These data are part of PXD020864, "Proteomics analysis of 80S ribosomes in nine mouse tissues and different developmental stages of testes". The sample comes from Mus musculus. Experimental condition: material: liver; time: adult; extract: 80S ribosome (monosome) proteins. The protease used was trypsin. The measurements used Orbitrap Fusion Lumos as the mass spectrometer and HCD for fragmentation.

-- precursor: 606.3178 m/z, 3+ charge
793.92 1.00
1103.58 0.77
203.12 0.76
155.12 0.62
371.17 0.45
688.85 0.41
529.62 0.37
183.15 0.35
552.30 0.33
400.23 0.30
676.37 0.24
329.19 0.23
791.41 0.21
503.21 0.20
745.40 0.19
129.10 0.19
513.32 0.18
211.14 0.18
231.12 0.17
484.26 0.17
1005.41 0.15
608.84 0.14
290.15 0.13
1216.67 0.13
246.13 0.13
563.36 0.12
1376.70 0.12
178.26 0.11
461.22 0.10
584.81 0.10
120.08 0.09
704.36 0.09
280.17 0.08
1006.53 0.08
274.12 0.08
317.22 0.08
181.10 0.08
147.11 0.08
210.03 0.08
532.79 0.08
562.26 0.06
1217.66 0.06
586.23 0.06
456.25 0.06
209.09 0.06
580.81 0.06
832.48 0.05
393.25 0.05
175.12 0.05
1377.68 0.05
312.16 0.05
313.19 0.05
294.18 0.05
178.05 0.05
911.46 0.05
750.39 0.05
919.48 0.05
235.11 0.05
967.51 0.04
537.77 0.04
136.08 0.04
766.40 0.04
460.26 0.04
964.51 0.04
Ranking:
1) VMPIC(+57.02)LPSKDYIAPGR	0.99
Formula: C81H133N21O22S2 | Theoretical neutral mass: 1815.9375 Da | Explained intensity: 69% | Backbone bonds with an ion: 13 of 15 | Precursor neutral mass: 1815.932 Da
What each peak is:
136.08  Y immonium
175.12  y1
183.15  PI-CO internal
203.12  a2
211.14  PI internal
231.12  b2
246.13  IC(+57.02)-CO internal
274.12  IC(+57.02) internal
312.16  y3-NH3
313.19  PSK internal
329.19  y3
371.17  PIC(+57.02) internal
400.23  y4
460.26  y8++
484.26  PIC(+57.02)L internal
513.32  y5
529.62  y14+++
552.30  y10++
608.84  y11++
676.37  y6
688.85  y12++
704.36  PSKDYI internal
745.40  y13++
791.41  y7
793.92  y14++
1006.53  y9
1103.58  y10
1216.67  y11
1376.70  y12